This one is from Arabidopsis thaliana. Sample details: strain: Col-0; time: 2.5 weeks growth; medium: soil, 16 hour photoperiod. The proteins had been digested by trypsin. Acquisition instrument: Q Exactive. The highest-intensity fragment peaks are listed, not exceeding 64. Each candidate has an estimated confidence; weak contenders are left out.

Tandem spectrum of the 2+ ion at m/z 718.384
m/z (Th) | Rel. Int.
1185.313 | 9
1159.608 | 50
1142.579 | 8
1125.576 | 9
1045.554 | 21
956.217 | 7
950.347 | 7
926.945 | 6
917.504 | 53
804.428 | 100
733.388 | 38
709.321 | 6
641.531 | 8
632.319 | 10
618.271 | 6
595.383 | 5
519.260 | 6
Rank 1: LYNQLATNTLER, 0.90
Chemical formula: C62H102N18O21 | Explained intensity: 79% | Bond coverage: 5 of 11 | Measured neutral mass: 1434.753 Da | Residues the ladder does not order: L1-Y2, L5-A6, N8-R12
Assigned peaks: b4 519.260; y6 733.388; b7 804.428; y8 917.504; y9 1045.554; y10-NH3 1142.579; y10 1159.608